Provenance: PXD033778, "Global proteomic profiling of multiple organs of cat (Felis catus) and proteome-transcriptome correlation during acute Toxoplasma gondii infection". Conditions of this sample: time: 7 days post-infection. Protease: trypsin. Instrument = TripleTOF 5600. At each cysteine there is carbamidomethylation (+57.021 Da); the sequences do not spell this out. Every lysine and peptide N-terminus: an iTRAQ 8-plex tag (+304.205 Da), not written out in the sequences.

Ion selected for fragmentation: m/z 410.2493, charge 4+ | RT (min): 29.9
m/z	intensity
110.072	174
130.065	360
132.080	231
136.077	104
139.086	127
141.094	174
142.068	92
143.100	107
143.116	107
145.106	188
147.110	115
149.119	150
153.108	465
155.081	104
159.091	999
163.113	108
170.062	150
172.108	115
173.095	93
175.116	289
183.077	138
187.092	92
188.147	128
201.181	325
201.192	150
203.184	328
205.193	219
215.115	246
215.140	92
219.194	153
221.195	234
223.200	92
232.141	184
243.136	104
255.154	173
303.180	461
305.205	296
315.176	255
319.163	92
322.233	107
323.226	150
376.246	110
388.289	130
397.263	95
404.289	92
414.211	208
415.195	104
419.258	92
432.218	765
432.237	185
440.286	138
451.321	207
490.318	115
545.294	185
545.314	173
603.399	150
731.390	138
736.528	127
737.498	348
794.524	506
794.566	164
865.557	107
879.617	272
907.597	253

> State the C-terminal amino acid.
It is arginine (R).

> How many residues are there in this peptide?
Residues: 9.

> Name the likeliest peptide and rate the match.
KGIWLEAGR - almost certain, 99%

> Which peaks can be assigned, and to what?
175.116 is y1, 232.141 is y2, 303.180 is y3, 432.218 is y4, 545.314 is y5, 731.390 is y6, 794.524 is b2, 215.115 is y2-NH3, 414.211 is y4-H2O, 415.195 is y4-NH3, 879.617 is a3, 159.091 is immonium W

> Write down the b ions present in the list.
b2.